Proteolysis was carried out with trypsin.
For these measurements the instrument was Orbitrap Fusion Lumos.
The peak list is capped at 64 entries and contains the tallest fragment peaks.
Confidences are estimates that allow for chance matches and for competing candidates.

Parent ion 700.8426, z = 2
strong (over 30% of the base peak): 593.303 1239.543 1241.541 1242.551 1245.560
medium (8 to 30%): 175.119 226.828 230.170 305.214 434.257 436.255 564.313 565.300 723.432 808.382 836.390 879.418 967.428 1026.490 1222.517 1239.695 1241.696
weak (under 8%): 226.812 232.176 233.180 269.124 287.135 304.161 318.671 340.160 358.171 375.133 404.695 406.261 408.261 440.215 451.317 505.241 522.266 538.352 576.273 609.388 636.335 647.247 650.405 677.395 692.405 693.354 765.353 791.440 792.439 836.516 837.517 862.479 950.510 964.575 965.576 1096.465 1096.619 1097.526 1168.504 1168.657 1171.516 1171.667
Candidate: [+304.2071]-EMAGDAFAER
Match confidence: very strong, 99%
Modified residues: a TMTpro tag on the N-terminus
Chemical formula: C53[13C]7H94N14[15N]2O20S
Observed mass: 1399.671 Da
Explained peaks:
175.12: y1
304.16: y2
522.27: y4
593.30: y5
765.35: y7
836.39: y8
967.43: y9
434.26: b1
565.30: b2
636.34: b3
693.35: b4
808.38: b5
879.42: b6
1026.49: b7
1097.53: b8
287.14: y2-NH3
358.17: y3-NH3
505.24: y4-NH3
576.27: y5-NH3
406.26: a1
375.13: int(MAGD)
305.21: intact tag
Probable second peptide in the scan: [+304.2071]-MQINASK[+304.2071] (2+), giving y1 451.32, y2 538.35, b2 564.31, y3 609.39, b3 677.40, y4 723.43, b4 791.44, y5 836.52, b5 862.48, y6 964.58